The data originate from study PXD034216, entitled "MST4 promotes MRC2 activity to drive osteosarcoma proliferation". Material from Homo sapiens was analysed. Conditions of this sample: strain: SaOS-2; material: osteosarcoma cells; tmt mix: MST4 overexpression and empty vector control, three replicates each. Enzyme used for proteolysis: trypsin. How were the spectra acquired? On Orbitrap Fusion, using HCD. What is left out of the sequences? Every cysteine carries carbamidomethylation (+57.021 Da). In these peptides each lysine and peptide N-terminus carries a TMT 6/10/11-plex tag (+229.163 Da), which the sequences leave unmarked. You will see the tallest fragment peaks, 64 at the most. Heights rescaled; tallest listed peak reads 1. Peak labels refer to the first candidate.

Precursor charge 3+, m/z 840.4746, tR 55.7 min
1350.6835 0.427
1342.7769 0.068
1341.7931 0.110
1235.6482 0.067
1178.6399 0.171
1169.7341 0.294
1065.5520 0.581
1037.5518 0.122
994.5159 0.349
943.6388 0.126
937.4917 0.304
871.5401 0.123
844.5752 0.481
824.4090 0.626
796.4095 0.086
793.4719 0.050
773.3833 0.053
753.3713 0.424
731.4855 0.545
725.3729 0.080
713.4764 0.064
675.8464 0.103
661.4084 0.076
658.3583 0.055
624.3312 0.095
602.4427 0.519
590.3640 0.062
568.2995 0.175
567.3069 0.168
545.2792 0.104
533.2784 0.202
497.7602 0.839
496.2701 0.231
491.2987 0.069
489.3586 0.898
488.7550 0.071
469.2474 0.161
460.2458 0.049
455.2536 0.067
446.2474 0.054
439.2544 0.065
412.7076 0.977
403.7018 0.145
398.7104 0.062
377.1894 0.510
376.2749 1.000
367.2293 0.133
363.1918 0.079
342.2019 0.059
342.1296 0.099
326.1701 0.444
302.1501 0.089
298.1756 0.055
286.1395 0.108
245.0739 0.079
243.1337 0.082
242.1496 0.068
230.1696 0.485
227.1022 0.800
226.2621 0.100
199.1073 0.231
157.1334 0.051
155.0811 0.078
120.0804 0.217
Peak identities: 376.2749 is y1; 489.3586 is y2; 602.4427 is y3; 731.4855 is y4; 844.5752 is y5; 943.6388 is y6; 1169.7341 is y8; 367.2293 is b1; 496.2701 is b2; 567.3069 is b3; 624.3312 is b4; 753.3713 is b5; 377.1894 is b5²⁺; 824.4090 is b6; 412.7076 is b6²⁺; 937.4917 is b7; 469.2474 is b7²⁺; 994.5159 is b8; 497.7602 is b8²⁺; 1065.5520 is b9; 533.2784 is b9²⁺; 1178.6399 is b10; 1235.6482 is b11; 1350.6835 is b12; 675.8464 is b12²⁺; 713.4764 is y4-H2O; 403.7018 is b6-H2O²⁺; 460.2458 is b7-H2O²⁺; 488.7550 is b8-H2O²⁺; 725.3729 is a5; 796.4095 is a6; 1037.5518 is a9; 199.1073 is internal PE-CO; 227.1022 is internal PE; 242.1496 is internal ALG; 243.1337 is internal LE; 286.1395 is internal IGD; 326.1701 is internal PEV; 342.1296 is internal DPE; 342.2019 is internal EVL; 439.2544 is internal PEVL; 568.2995 is internal PEVLE; 230.1696 is tag ion
First choice: HEAGEALGAIGDPEVLEILK, very high, 99%
Formula: C107[13C]8H189N25[15N]2O35; Monoisotopic mass: 2518.4048 Da; Mass error: -1.1 ppm; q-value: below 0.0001; From protein: Deoxyhypusine hydroxylase (DOHH, Q9BU89); Residues: 89-108; Taxon: Homo sapiens; Order taken from the database: P13-E14